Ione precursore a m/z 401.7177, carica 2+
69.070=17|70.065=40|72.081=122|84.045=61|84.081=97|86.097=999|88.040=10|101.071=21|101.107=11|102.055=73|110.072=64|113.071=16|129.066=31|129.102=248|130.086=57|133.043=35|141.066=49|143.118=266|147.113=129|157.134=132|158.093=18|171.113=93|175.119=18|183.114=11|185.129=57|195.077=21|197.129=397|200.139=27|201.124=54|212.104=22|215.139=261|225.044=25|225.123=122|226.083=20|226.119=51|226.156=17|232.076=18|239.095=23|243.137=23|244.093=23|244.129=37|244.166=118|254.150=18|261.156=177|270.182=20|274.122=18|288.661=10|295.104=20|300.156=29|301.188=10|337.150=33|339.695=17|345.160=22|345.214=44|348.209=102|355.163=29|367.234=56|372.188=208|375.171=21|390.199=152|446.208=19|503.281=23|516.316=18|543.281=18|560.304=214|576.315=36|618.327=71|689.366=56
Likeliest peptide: ELGIENK
Chance of being right: 0.60
Other contenders: ELGLENK, 0.35
Mass alone cannot separate the I and L versions.
Precursor neutral mass: 801.421 Da
Annotated peaks (first sequence):
ion	m/z
imm. E-H2O	84.045
imm. K-NH3	84.081
imm. L/I	86.097
imm. K	101.107
a1	102.055
y1-H2O	129.102
y1-NH3	130.086
internal-LG-CO	143.118
y1	147.113
internal-LG	171.113
a2	215.139
b2-H2O	225.123
internal-EN-H2O	226.083
b2	243.137
internal-EN	244.093
y2-NH3	244.129
y2	261.156
b3	300.156
y3-H2O	372.188
y3	390.199
y4	503.281
y5-NH3	543.281
y5	560.304

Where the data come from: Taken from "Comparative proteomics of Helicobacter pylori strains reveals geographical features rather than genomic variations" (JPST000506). Sample details: organism: Helicobacter pylori. Digestion of the proteins employed trypsin.